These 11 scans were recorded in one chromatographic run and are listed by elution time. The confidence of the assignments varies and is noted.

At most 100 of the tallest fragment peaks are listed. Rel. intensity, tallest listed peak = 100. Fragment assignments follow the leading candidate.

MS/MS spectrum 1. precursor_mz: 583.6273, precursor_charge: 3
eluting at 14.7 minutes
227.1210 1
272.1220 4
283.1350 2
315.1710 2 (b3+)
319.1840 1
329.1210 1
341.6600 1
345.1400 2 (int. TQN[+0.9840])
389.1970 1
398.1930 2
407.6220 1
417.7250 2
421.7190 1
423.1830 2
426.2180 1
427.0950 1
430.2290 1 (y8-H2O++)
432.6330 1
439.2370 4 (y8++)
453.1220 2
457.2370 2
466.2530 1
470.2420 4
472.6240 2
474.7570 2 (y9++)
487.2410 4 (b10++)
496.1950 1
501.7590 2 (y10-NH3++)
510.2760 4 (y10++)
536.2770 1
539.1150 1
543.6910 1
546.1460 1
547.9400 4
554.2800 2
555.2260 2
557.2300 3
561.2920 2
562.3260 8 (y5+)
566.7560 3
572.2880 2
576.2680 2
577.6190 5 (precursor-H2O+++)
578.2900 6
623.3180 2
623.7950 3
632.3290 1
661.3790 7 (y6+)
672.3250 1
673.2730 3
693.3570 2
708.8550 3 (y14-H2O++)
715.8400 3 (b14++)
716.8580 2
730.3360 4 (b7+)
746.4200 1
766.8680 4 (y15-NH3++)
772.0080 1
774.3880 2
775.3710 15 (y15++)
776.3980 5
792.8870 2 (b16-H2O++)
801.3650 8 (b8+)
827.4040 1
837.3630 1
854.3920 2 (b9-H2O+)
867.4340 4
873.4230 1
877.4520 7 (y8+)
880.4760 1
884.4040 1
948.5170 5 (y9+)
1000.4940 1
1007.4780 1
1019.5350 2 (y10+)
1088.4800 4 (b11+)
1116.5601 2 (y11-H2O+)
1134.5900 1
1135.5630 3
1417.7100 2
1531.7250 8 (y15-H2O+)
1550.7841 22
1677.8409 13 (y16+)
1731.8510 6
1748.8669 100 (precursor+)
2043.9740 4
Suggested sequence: AKDATQN[+0.9840]AATDVKDATK - 60% / AKDATQ[+0.9840]NAATDVKDATK - 35%
Positional isomers that this scan does not fully resolve.

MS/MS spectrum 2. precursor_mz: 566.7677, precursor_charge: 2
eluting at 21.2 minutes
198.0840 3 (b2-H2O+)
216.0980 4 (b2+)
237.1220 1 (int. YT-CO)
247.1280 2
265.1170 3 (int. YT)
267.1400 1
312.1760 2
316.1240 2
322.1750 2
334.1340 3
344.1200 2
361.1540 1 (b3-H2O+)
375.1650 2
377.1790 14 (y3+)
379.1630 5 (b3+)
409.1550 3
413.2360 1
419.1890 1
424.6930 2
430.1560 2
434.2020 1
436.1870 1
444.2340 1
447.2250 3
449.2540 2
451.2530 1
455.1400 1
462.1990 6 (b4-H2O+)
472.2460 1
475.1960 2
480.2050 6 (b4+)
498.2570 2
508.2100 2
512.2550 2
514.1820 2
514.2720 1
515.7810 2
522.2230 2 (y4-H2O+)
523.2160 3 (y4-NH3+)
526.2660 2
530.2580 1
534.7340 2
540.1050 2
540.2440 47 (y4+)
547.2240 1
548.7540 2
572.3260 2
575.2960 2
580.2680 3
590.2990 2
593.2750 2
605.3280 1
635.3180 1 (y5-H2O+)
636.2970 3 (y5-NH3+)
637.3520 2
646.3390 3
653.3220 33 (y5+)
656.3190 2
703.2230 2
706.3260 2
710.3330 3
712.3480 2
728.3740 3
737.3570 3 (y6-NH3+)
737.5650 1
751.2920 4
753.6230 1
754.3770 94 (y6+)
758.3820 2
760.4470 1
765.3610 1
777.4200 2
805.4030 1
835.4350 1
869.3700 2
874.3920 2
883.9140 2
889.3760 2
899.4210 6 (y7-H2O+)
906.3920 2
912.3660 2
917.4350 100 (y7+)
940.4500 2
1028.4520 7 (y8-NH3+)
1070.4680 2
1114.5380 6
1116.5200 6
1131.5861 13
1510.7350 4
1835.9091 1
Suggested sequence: SQYTLYSDR - 99%

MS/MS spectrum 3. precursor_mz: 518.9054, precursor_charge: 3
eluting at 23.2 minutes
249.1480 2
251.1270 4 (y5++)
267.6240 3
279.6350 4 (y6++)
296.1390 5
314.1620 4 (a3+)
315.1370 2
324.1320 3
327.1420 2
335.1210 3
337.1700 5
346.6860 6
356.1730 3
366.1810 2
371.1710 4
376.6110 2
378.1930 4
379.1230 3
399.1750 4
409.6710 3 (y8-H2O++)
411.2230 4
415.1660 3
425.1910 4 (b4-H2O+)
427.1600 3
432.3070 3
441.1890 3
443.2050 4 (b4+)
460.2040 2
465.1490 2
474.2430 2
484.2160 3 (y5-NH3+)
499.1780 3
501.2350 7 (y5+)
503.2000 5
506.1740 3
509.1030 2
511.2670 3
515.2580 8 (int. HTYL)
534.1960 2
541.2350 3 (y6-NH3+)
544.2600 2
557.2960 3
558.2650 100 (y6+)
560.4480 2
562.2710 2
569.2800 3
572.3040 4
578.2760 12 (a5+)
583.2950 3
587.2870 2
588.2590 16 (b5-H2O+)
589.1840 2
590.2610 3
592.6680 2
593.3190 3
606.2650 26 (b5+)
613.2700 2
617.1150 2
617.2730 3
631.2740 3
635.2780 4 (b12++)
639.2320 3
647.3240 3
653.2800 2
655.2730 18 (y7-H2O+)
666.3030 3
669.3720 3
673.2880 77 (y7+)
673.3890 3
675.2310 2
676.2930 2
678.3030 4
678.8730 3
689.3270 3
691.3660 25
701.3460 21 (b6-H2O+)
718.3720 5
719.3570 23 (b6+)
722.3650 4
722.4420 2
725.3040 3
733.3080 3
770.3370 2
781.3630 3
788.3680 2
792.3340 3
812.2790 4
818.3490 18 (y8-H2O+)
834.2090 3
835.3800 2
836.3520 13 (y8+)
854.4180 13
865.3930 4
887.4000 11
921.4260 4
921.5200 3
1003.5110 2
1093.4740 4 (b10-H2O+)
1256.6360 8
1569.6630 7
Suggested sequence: FGHTYLYDGGTGE[-18.0106]R - 50% / FGHTYLYDGGT[-18.0106]GER - 35%
Positional isomers that this scan does not fully resolve.

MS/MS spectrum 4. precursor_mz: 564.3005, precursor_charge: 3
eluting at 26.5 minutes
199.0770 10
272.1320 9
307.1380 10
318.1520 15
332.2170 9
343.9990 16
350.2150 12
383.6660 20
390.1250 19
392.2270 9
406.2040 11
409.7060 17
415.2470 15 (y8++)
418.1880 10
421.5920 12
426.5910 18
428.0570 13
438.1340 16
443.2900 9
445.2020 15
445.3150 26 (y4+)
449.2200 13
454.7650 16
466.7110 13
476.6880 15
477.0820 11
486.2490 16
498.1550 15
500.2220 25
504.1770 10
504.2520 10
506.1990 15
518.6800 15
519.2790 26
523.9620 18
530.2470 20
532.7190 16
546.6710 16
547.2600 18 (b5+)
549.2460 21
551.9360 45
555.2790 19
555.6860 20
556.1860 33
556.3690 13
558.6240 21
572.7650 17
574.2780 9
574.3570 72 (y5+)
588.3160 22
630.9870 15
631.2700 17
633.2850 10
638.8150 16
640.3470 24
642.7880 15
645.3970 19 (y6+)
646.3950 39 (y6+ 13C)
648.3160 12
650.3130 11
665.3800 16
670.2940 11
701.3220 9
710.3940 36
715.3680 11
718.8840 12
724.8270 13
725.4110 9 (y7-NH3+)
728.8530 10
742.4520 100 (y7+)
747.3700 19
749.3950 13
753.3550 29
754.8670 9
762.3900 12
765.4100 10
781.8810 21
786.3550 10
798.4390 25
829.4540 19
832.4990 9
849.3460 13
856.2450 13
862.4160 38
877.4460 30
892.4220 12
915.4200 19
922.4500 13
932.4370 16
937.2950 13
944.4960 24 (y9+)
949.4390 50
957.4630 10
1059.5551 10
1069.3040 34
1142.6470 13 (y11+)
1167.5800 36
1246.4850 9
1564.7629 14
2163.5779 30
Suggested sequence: DNGIFVVDSPAEIGKK isolated at M+2 - 65% / DN[+0.9840]GIFVVDSPAEIGKK isolated at M+1 - 25%
A deamidated peptide is hard to tell from a heavier isotope of the unmodified one.

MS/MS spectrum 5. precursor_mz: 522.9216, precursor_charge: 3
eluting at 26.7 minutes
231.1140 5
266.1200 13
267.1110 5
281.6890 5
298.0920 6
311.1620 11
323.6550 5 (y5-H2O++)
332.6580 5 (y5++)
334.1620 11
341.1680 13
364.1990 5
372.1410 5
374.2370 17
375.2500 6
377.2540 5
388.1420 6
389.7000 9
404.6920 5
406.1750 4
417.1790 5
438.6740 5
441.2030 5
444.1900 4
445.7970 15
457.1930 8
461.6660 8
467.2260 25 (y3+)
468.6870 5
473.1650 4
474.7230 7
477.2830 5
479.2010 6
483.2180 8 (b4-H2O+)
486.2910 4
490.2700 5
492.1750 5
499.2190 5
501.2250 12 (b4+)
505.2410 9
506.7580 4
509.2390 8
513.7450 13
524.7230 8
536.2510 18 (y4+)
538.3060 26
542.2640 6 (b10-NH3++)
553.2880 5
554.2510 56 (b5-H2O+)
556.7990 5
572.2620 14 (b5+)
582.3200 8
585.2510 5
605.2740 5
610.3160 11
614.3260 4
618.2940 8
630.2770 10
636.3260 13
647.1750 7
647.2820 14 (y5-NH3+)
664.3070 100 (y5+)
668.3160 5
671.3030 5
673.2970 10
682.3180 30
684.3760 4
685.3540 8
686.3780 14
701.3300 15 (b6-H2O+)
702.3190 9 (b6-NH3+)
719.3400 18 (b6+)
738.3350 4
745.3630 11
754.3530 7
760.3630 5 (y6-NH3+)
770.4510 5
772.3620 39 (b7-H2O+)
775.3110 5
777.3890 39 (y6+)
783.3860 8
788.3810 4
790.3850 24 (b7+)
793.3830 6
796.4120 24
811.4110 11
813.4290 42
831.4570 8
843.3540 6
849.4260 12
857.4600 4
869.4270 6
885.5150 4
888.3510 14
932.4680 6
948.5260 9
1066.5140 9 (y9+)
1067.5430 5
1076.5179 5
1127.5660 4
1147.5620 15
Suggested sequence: EKQDAFAIQS[-18.0106]YER - 85%

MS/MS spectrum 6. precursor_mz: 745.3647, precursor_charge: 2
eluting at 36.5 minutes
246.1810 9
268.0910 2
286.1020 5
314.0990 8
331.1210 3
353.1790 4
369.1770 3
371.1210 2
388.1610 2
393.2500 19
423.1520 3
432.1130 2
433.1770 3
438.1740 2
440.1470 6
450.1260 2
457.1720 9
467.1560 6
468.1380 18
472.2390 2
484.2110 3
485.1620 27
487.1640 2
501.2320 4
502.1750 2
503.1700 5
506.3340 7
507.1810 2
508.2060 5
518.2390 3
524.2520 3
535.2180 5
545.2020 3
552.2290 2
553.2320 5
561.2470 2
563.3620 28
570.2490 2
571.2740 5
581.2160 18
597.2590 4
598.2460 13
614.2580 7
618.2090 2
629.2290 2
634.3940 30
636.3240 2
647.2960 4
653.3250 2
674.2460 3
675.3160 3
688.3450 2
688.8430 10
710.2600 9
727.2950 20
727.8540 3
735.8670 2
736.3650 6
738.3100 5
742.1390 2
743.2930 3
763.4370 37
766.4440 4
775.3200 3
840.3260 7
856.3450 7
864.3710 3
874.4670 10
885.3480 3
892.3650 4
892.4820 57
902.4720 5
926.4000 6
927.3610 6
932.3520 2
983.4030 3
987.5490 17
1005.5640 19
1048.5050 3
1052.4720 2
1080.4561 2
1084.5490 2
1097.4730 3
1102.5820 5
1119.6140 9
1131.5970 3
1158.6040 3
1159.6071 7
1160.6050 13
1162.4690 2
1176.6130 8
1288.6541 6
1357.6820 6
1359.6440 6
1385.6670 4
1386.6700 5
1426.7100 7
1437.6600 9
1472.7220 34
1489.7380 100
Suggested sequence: none found

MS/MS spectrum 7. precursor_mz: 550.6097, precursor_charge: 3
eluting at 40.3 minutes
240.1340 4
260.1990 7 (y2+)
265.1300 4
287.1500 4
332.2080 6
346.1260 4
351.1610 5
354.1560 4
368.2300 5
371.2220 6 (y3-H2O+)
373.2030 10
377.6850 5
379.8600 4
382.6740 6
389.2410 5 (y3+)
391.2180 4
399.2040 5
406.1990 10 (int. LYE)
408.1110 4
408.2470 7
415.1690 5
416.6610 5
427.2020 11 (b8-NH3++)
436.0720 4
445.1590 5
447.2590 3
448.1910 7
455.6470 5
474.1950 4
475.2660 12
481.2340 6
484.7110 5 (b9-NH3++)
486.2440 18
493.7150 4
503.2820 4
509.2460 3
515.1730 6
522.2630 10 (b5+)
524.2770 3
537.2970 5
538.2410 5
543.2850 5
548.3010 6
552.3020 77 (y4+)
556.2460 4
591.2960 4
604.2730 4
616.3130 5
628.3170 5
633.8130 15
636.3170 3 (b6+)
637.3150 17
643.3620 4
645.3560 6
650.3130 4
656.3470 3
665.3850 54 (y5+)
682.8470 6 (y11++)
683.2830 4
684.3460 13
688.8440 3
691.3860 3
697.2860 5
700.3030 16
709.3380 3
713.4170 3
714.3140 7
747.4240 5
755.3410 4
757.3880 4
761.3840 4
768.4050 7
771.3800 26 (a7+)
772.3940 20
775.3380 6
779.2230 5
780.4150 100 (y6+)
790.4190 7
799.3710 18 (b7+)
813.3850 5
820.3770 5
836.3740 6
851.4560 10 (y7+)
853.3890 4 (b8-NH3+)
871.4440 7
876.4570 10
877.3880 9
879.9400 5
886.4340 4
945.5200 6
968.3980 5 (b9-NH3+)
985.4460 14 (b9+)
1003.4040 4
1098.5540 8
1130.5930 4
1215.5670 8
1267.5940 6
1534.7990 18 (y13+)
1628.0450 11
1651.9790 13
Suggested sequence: N[+0.9840]GLVHNYADLYELK - 75% / NGLVHN[+0.9840]YADLYELK - 15%
Positional isomers that this scan does not fully resolve.

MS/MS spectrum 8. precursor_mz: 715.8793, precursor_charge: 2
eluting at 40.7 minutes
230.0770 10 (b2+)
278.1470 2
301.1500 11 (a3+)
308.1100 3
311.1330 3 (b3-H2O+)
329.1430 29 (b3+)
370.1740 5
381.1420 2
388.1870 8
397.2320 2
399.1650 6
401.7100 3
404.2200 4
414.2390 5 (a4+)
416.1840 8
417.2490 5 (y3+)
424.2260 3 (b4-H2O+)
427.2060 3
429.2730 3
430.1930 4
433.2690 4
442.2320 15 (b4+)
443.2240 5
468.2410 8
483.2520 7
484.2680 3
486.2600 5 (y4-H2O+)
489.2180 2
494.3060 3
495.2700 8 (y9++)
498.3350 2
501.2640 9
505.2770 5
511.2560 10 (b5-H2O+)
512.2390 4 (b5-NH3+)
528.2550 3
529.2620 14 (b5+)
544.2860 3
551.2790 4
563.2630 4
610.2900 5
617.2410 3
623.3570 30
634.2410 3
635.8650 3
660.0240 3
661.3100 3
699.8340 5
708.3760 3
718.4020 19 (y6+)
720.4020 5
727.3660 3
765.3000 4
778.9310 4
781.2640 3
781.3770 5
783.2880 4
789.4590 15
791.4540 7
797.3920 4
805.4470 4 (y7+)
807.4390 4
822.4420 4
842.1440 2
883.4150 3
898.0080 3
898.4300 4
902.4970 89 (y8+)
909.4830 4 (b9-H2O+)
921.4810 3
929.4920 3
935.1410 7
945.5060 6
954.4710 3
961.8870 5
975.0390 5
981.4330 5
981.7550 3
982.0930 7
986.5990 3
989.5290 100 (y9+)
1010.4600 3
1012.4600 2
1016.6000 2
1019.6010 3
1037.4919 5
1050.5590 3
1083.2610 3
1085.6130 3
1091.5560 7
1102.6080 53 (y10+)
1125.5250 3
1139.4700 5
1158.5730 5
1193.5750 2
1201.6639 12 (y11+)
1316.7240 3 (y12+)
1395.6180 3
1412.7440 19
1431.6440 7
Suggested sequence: NN[+0.9840]VLSPSTLSLER - 80% / N[+0.9840]NVLSPSTLSLER - 20%
Positional isomers that this scan does not fully resolve.

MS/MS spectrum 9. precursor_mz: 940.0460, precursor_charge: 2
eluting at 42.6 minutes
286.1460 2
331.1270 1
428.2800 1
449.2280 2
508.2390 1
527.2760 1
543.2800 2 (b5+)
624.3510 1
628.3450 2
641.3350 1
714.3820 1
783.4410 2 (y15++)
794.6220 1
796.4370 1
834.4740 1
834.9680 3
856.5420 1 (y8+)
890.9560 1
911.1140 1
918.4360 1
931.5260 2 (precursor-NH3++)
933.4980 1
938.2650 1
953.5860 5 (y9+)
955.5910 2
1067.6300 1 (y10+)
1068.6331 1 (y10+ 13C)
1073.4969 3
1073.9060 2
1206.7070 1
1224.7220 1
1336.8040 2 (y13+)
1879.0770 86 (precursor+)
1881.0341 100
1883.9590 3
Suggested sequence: VLTNDLGVNPAK[+57.0215]LIAAGR - 35%

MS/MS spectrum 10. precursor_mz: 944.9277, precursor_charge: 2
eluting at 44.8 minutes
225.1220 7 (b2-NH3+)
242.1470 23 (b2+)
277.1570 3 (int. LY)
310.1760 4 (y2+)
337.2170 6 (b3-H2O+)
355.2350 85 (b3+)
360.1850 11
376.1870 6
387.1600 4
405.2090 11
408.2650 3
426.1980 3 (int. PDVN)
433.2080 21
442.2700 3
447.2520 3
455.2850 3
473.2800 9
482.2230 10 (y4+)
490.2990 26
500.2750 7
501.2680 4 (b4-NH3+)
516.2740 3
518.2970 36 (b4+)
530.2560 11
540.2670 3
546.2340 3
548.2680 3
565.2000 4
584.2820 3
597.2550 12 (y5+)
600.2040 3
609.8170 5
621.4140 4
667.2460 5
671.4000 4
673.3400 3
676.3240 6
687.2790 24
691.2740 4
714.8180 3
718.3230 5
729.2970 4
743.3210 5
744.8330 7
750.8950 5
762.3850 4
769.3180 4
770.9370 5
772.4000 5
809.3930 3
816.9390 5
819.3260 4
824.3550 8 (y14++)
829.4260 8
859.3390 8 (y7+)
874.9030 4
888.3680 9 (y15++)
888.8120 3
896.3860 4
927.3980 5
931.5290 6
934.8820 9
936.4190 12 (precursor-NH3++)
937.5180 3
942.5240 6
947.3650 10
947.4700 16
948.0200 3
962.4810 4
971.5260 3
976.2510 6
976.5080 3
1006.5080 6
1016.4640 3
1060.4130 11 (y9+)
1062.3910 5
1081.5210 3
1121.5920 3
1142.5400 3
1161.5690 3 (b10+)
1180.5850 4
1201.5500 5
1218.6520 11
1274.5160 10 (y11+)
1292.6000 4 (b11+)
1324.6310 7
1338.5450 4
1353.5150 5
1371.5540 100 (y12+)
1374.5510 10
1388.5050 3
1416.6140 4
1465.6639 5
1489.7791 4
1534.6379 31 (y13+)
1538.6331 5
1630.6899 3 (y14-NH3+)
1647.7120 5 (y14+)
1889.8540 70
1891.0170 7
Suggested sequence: LQLYPDVNSMMDGDYK - 99%

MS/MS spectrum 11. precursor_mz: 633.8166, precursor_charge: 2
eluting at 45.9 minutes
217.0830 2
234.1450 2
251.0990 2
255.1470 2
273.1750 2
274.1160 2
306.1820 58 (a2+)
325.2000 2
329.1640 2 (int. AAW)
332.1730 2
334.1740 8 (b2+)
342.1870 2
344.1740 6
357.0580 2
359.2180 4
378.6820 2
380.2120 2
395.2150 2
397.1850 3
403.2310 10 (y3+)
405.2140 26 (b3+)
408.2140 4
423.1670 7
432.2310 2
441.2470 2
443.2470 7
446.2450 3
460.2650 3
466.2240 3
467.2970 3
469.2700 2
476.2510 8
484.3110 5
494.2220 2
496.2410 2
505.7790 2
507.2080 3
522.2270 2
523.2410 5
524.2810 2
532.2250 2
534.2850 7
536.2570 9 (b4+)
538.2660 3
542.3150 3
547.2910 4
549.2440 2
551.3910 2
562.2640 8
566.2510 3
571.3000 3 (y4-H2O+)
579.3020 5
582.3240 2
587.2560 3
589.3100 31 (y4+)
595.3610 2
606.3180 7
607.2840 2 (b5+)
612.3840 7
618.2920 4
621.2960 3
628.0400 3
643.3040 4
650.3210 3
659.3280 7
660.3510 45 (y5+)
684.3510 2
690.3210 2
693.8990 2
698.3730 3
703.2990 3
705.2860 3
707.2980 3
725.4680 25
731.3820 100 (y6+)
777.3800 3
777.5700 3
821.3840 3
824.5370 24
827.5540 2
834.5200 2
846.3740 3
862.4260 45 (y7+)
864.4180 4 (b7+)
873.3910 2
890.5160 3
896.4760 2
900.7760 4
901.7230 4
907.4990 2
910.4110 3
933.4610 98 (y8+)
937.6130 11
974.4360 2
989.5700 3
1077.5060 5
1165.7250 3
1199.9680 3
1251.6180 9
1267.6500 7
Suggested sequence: [+57.0215]-YLAMAAWLDR - 70%

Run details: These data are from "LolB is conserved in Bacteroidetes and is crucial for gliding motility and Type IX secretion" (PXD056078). Taxonomy: Flavobacterium johnsoniae. Protein cleavage by trypsin. Spectra were acquired on timsTOF Pro.